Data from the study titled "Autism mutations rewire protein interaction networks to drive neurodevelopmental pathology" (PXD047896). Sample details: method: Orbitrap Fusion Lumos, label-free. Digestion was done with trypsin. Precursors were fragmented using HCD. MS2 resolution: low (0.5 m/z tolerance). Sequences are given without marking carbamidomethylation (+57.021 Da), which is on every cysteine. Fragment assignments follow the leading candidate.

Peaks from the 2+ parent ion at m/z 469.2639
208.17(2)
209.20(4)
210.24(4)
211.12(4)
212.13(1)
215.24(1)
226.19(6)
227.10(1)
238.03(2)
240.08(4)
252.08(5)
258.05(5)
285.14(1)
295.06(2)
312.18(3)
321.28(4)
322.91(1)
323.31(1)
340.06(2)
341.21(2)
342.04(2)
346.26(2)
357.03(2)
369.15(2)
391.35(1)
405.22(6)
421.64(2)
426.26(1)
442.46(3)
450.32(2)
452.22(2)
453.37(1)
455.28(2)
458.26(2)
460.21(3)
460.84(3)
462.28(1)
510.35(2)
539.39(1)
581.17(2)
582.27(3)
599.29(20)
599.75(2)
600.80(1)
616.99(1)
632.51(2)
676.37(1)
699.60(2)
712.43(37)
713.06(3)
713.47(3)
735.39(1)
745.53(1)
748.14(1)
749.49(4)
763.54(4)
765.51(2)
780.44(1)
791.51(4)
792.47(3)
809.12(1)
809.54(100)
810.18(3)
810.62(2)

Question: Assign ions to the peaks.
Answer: y_2 +HR at 312.18 | y_3 +G at 369.15 | y_5 +ET at 599.29 | y_6 +L at 712.43 | y_7 +P at 809.54 | y_7++ at 405.22 | b_2 +KP at 226.19 | b_7 at 763.54 | y_5-NH3 at 582.27 | y_7-H2O at 791.51 | b_2-H2O at 208.17 | b_2-NH3 at 209.20 | b_3-H2O at 321.28 | b_4-H2O at 450.32

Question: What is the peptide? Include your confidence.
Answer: KPLETGHR 99%

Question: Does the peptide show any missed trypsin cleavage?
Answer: No missed sites.